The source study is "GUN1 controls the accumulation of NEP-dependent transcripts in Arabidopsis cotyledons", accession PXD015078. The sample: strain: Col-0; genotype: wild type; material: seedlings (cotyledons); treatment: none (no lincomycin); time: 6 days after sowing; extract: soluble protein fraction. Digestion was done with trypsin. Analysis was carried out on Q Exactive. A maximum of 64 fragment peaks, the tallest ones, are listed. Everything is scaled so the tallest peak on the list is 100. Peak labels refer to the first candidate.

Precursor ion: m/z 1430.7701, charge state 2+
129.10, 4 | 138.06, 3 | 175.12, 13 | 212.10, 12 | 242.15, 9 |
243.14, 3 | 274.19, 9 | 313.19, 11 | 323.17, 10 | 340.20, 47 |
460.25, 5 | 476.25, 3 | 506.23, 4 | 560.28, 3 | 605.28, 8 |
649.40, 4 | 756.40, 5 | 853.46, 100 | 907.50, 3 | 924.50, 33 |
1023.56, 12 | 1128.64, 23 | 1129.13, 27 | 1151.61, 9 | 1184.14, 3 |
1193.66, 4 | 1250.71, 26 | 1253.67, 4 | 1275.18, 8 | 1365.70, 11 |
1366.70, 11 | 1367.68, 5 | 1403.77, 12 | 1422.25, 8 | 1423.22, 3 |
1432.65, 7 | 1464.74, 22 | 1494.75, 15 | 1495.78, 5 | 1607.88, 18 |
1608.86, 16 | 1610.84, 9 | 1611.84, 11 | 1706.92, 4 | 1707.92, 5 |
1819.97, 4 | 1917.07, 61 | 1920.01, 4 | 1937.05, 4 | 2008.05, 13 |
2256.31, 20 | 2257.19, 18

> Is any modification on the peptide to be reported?
No, nothing to report.

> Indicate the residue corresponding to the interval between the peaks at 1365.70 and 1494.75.
Difference 129.05, in line with glutamate (E) (residue mass 129.04).

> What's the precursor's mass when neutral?
2859.526 Da, found by subtracting 1.00728 from the m/z and multiplying the difference by 2.

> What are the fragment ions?
175.12 [y1], 274.19 [y2], 460.25 [y4], 756.40 [y7], 853.46 [y8], 924.50 [y9], 1023.56 [y10], 1151.61 [y11], 1250.71 [y12], 1365.70 [y13], 1494.75 [y14], 1706.92 [y16], 1819.97 [y17], 1917.07 [y18], 1128.64 [y21(2+)], 242.15 [b3], 313.19 [b4], 476.25 [b5], 605.28 [b6], 1253.67 [b12], 1610.84 [b15], 1937.05 [b18], 2008.05 [b19], 1184.14 [y22-H2O(2+)], 1920.01 [b18-NH3], 1422.25 [p-NH3(2+)], 212.10 [int PN], 243.14 [int NK], 323.17 [int PPQ], 340.20 [int PNK], 1366.70 [y13 13C], 1611.84 [b15 13C], 1707.92 [y16 13C]

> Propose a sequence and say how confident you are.
AAVAYEPNKPLVIEDVQVAPPQAGEVR
Match confidence: 99%

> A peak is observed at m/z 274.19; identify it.
The signal at m/z 274.19 is annotated y2: the last 2 residues (VR), charge 1+.

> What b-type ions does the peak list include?
b3, b4, b5, b6, b12, b15, b18 and b19.

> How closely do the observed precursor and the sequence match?
Error in ppm: +4.4 (calculated m/z 1430.7638).